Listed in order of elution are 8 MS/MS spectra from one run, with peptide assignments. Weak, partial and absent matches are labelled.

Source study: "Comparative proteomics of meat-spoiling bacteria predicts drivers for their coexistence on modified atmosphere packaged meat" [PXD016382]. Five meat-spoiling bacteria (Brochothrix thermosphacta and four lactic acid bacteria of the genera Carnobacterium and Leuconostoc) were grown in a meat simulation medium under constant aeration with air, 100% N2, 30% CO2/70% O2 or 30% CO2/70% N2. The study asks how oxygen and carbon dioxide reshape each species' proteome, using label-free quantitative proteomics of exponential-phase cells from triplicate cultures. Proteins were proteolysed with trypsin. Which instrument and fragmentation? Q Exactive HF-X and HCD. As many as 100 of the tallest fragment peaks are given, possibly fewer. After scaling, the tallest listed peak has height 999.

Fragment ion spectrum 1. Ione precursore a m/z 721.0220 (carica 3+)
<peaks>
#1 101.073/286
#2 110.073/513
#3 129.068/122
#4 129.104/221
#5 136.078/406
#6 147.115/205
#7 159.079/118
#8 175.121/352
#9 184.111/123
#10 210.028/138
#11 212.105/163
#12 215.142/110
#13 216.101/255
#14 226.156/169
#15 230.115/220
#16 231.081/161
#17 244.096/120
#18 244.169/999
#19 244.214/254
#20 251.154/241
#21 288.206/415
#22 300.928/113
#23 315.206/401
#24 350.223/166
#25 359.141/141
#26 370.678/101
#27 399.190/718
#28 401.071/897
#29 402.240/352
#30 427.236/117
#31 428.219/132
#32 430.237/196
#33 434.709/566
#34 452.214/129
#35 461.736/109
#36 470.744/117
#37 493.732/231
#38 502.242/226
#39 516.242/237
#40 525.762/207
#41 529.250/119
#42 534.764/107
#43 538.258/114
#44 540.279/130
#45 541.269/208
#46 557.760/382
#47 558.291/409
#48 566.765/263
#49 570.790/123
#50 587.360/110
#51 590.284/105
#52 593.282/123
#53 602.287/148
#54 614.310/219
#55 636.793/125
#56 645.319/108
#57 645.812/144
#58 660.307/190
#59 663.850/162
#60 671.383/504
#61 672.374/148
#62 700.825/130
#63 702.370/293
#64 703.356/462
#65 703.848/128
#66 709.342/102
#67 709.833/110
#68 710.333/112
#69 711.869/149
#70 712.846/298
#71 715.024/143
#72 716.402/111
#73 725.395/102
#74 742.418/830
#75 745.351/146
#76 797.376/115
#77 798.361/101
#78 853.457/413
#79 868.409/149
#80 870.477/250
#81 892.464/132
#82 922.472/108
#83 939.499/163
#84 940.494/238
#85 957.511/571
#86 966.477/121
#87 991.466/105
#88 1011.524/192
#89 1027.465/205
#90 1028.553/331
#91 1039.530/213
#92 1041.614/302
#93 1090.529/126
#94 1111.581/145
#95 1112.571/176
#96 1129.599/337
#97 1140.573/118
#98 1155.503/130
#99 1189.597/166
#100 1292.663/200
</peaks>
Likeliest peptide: unknown

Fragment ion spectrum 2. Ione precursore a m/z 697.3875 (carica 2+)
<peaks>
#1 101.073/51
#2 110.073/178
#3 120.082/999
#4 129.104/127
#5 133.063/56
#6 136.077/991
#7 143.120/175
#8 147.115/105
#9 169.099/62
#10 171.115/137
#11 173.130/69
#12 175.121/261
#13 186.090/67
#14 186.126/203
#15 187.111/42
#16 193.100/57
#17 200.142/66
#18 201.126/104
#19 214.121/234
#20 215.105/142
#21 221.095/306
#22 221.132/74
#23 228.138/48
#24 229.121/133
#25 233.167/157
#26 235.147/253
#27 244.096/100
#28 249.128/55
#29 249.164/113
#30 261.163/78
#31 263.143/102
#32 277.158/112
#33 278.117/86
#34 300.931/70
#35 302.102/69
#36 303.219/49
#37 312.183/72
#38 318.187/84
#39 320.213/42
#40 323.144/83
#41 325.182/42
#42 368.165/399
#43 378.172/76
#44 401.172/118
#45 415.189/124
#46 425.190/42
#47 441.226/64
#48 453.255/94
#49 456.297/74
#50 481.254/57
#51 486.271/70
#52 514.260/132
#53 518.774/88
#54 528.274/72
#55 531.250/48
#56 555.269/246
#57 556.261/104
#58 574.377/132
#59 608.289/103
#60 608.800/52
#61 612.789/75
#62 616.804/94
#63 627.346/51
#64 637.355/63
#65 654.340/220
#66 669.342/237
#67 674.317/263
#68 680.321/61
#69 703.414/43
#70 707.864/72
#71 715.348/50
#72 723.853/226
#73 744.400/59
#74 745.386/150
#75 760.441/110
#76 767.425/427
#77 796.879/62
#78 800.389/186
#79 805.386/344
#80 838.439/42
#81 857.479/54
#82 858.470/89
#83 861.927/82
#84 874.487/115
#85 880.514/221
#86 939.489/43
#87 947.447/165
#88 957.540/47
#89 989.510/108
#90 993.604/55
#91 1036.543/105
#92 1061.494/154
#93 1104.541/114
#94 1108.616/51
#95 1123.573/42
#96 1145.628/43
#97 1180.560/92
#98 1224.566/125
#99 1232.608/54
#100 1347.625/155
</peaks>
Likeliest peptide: VDADLIIVGAHS(+27.99)R
Match confidence: 0.85
PTMs: formylation on S12 | Chemical formula: C60H100N18O20 | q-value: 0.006
Ion assignments:
- y1+, 175.12
- y5+, 555.27
- y6+, 654.34
- y7+, 767.43
- y8+, 880.51
- y9+, 993.60
- y10+, 1108.62
- b2+, 215.11
- b4+, 401.17
- b5+, 514.26
- b6+, 627.35
- a2+, 187.11
- Imm-H, 110.07

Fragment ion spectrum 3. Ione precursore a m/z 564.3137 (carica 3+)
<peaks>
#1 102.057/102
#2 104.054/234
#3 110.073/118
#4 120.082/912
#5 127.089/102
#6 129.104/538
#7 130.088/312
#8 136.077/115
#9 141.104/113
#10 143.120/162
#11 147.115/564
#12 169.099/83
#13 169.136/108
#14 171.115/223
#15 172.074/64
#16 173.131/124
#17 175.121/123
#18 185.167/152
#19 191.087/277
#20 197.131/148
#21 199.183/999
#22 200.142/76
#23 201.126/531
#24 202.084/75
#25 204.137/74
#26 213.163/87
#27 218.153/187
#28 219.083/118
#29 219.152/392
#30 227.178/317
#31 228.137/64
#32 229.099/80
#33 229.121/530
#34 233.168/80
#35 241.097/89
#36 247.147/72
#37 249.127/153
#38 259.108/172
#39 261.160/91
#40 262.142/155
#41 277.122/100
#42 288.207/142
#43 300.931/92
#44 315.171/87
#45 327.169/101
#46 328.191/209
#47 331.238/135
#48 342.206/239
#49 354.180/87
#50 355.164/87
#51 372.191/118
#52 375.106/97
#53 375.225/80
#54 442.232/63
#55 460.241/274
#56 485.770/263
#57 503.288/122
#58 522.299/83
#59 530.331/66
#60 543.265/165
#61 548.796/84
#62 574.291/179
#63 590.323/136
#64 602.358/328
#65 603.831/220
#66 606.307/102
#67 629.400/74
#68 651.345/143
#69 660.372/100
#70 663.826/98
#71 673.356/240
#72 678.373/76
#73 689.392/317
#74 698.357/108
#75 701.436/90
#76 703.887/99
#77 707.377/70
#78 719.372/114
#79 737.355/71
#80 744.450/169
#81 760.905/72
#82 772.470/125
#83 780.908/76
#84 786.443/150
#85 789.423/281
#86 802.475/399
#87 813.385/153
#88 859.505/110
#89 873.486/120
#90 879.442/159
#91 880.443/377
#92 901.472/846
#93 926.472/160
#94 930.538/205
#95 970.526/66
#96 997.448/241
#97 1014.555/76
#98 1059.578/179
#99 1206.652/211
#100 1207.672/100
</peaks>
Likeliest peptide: IGNSLFEADK(+57.02)VELAK
Match confidence: 0.40
Not ruled out: IGNSLFEAD(+57.02)KVELAK (prob. 0.15); IGNSLFEADKVE(+57.02)LAK (prob. 0.15)
Ion assignments (first sequence):
- y1+, 147.12
- y2+, 218.15
- y3+, 331.24
- y7+, 859.51
- y8+, 930.54
- y9+, 1059.58
- y10+, 1206.65
- y10++, 603.83
- y11++, 660.37
- y12++, 703.89
- y13++, 760.91
- y14++, 789.42
- b2+, 171.12
- b4+, 372.19
- y1-H2O+, 129.10
- y1-NH3+, 130.09
- y2-H2O+, 200.14
- y2-NH3+, 201.13
- y14-NH3++, 780.91
- b4-H2O+, 354.18
- b4-NH3+, 355.16
- a2+, 143.12
- int(GNS-H2O), 241.10
- int(GNS), 259.11
- int(NSL), 315.17
- int(VEL), 342.21
- Imm-E, 102.06
- Imm-F, 120.08

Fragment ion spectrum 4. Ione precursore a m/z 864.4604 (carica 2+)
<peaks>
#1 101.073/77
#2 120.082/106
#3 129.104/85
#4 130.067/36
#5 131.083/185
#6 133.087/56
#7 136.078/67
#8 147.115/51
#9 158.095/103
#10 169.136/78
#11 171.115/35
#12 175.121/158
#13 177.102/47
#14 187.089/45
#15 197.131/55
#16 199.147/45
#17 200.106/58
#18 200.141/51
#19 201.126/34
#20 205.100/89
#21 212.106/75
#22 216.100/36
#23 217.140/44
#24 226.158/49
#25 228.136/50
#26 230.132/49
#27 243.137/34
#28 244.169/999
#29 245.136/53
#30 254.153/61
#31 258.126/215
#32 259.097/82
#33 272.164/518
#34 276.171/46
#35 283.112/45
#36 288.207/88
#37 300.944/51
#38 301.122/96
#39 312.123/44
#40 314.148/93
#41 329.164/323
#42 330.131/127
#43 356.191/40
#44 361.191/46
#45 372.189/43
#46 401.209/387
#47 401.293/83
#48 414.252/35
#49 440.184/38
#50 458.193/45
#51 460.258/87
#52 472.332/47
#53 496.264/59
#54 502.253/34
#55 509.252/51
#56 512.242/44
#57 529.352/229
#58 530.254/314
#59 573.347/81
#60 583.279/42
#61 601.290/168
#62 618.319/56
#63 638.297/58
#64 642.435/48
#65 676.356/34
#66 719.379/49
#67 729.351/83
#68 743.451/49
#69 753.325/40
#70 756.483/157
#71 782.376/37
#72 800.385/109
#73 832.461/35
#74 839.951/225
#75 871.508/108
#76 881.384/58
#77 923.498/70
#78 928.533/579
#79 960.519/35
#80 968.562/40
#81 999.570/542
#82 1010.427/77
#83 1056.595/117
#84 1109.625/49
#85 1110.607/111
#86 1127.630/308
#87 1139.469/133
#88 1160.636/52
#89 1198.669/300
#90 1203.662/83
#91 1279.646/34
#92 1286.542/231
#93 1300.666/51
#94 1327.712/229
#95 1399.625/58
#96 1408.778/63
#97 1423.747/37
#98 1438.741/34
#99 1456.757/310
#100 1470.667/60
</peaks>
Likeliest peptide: (+57.02)-TLEEAQAGDNIGALLR
Match confidence: 0.55
Ion assignments:
- y1+, 175.12
- y2+, 288.21
- y3+, 401.29
- y4+, 472.33
- y5+, 529.35
- y6+, 642.44
- y7+, 756.48
- y8+, 871.51
- y9+, 928.53
- y10+, 999.57
- y11+, 1127.63
- y12+, 1198.67
- y13+, 1327.71
- y14+, 1456.76
- b2+, 272.16
- b3+, 401.21
- b4+, 530.25
- b5+, 601.29
- b6+, 729.35
- b7+, 800.39
- y1-NH3+, 158.10
- y11-H2O+, 1109.63
- y11-NH3+, 1110.61
- y14-H2O+, 1438.74
- b2-H2O+, 254.15
- b4-H2O+, 512.24
- b5-H2O+, 583.28
- b7-H2O+, 782.38
- a1+, 131.08
- a2+, 244.17
- a4+, 502.25
- int(IG), 171.12
- int(AQ), 200.11
- int(NI-CO), 200.14
- int(NI), 228.14
- int(LE), 243.14
- int(EE), 259.10
- int(EEA-H2O), 312.12
- int(EEA), 330.13
- int(EEAQ), 458.19
- Imm-Q, 101.07

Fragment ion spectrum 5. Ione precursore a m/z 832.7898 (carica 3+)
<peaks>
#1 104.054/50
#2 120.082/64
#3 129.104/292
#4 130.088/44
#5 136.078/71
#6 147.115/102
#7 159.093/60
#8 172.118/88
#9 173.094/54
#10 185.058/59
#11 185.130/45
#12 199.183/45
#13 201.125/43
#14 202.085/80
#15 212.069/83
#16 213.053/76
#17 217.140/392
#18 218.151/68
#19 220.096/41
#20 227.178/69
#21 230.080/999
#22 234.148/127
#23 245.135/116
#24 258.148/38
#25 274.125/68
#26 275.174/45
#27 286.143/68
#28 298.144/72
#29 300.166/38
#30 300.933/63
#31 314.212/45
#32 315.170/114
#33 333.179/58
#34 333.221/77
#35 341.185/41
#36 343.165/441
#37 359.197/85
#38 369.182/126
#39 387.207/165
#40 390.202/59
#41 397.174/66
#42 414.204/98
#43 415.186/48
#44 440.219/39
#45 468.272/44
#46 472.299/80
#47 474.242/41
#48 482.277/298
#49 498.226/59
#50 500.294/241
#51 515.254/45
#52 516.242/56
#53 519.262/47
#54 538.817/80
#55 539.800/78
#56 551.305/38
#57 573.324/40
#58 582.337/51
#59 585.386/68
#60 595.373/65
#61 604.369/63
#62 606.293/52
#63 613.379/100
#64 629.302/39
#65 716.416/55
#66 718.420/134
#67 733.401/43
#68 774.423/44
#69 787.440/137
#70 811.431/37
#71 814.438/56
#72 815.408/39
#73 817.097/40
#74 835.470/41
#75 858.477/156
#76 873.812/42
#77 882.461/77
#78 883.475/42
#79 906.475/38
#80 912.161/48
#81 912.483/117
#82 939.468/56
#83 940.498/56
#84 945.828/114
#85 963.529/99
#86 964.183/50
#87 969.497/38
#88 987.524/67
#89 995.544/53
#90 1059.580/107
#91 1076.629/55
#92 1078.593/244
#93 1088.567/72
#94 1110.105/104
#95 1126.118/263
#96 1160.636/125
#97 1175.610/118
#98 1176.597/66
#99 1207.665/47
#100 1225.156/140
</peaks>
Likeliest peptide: MLPELRPIEQLSTEAAQQEIAK picked at isotope +1
Match confidence: 0.90
PTMs: none | Chemical formula: C108H183N29O36S | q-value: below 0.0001 | Protein match: DNA ligase (ligA, A0AB35G0Y7)
Ion assignments:
- y1+, 147.12
- y2+, 218.15
- y7+, 787.44
- y8+, 858.48
- y9+, 987.52
- y10+, 1088.57
- y11+, 1175.61
- y20++, 1126.12
- b2+, 245.14
- b10+, 1207.67
- y1-H2O+, 129.10
- y1-NH3+, 130.09
- y2-NH3+, 201.13
- y3-NH3+, 314.21
- a2+, 217.14
- Imm-M, 104.05

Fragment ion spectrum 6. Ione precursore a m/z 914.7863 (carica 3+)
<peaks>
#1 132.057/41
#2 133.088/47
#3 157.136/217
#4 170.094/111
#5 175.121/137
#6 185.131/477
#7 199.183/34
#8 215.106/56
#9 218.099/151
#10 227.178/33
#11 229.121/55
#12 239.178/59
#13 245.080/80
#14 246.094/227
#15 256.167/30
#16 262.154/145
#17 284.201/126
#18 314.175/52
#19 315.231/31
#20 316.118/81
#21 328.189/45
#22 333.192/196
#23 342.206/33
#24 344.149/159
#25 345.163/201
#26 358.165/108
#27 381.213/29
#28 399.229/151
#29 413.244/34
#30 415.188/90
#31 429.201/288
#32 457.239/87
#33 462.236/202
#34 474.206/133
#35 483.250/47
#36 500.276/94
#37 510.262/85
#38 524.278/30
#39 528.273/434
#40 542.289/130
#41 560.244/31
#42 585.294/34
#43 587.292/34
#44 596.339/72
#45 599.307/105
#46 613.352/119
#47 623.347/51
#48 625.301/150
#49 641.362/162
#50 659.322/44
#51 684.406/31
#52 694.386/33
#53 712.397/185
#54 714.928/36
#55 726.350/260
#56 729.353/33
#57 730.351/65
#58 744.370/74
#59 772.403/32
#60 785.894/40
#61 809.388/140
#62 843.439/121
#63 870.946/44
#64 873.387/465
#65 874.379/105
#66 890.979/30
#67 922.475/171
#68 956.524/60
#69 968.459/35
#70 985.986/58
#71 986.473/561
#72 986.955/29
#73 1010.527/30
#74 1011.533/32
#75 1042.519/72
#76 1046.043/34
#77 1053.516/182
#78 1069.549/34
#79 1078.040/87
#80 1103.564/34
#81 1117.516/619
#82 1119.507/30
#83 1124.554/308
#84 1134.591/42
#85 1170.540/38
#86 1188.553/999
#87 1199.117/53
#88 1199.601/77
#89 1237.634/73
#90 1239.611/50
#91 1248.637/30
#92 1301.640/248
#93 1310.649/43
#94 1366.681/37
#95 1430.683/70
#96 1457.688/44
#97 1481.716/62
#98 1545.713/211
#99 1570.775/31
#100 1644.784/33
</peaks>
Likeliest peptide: NMVEIALDDAVIM(+15.99)ANGGHTENEILR picked at isotope +1
Match confidence: 0.90
PTMs: oxidation on M13 | Chemical formula: C114H189N33O41S2 | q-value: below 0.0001
Ion assignments:
- y1+, 175.12
- y8+, 1011.53
- y11+, 1239.61
- y12+, 1310.65
- y13+, 1457.69
- y13++, 729.35
- y14+, 1570.78
- y14++, 785.89
- y16++, 870.95
- y18++, 985.99
- y19++, 1042.52
- y20++, 1078.04
- y21++, 1134.59
- y22++, 1199.12
- y23++, 1248.64
- b2+, 246.09
- b3+, 345.16
- b4+, 474.21
- b5+, 587.29
- y5-NH3++, 314.18
- y20-CH4SO++, 1046.04
- a2+, 218.10

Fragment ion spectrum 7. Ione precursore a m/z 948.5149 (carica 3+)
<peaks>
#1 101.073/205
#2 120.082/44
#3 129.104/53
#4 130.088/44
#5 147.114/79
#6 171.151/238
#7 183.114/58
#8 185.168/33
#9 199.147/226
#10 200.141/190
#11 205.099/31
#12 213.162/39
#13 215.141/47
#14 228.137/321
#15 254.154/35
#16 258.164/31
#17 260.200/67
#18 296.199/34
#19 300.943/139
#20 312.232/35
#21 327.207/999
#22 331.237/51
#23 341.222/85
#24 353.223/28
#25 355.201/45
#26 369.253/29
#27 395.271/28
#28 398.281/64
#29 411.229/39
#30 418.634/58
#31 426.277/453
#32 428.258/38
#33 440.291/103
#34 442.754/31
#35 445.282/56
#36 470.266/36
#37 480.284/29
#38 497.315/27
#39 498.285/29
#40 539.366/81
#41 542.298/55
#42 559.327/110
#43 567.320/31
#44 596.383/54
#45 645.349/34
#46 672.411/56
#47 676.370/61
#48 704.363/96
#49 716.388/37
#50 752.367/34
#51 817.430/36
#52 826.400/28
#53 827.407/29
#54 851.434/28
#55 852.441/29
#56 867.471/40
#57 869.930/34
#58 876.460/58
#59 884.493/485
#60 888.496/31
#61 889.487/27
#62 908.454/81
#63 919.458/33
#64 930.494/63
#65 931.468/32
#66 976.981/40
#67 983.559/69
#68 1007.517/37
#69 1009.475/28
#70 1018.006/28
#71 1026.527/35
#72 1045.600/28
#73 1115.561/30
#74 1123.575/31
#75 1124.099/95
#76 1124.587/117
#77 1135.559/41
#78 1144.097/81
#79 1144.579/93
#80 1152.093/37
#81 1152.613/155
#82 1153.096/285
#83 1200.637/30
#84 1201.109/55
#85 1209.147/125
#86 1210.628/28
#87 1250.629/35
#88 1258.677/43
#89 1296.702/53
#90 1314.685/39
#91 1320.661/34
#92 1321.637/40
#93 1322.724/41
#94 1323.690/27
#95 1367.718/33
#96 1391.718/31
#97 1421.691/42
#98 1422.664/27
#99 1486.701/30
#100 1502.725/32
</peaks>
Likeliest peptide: VVQVIGPVVDVAFEAGQQVPDINNALK and an aluminium ion in place of three protons (+23.958 Da), position not fixed by the fragments
Match confidence: 0.90
Ion assignments:
- y1+, 147.11
- y2+, 260.20
- y3+, 331.24
- y4+, 445.28
- y5+, 559.33
- y6+, 672.41
- y8+, 884.49
- y8++, 442.75
- y9+, 983.56
- y12+, 1296.70
- y16++, 869.93
- y17++, 919.46
- y18++, 976.98
- y21++, 1124.59
- y22++, 1153.10
- b2+, 199.15
- b3+, 327.21
- b4+, 426.28
- b5+, 539.37
- b6+, 596.38
- y1-H2O+, 129.10
- y1-NH3+, 130.09
- y4-NH3+, 428.26
- y5-NH3+, 542.30
- y8-NH3+, 867.47
- y14-H2O+, 1502.73
- y14-NH3++, 752.37
- y19-NH3++, 1018.01
- y21-H2O++, 1115.56
- y22-NH3++, 1144.58
- y23-NH3++, 1201.11
- y25-NH3++, 1314.69
- a2+, 171.15
- a4+, 398.28
- int(VI-CO), 185.17
- int(VQ-CO), 200.14
- int(VI), 213.16
- int(VQ), 228.14
- int(GPV), 254.15
- int(PVV), 296.20
- int(QVI), 341.22
- int(GPVV), 353.22
- int(PVVD), 411.23
- int(VQVI), 440.29
- Imm-Q, 101.07
- Imm-F, 120.08

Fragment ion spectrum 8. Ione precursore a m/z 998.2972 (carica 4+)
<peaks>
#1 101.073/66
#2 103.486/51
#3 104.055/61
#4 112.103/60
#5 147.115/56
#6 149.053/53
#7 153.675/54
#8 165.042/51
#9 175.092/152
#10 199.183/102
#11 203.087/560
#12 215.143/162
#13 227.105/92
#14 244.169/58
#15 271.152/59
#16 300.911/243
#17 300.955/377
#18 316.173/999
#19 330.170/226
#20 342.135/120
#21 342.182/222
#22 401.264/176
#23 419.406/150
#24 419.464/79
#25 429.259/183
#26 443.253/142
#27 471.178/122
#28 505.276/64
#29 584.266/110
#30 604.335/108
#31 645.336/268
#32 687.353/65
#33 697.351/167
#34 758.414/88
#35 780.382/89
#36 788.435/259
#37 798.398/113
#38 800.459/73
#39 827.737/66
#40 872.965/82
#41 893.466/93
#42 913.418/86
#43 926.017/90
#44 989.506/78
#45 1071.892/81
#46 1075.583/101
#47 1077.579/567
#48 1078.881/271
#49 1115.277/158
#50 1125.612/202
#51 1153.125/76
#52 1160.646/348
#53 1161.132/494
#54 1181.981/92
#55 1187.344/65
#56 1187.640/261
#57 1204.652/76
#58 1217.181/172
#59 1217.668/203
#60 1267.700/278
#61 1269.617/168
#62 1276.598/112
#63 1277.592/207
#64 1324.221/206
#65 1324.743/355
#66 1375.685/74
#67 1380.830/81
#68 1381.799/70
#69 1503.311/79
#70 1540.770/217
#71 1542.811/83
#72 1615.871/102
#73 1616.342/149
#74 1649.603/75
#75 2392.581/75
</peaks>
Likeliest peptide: MALITDLPEDEILTIAVQGDHIELDKGGLVPSTGWIK picked at isotope +2
Match confidence: 0.90
PTMs: none | Chemical formula: C179H291N43O57S | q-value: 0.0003 | Protein match: Threonine--tRNA ligase (thrS, A0AB35FYD6)
Ion assignments:
- y1+, 147.12
- y7+, 788.44
- y15++, 800.46
- y20++, 1075.58
- y22++, 1160.65
- y23++, 1217.18
- y24++, 1267.70
- y30++, 1615.87
- y30+++, 1077.58
- y31+++, 1115.28
- b2+, 203.09
- b3+, 316.17
- b4+, 429.26
- b6+, 645.34
- b7+, 758.41
- b29-NH3++, 1542.81
- a2+, 175.09
- a4+, 401.26
- int(ITD), 330.17
- int(PED), 342.14
- int(LITD), 443.25
- int(PEDE), 471.18
- int(PEDEI), 584.27
- int(PEDEIL), 697.35
- Imm-Q, 101.07
- Imm-M, 104.06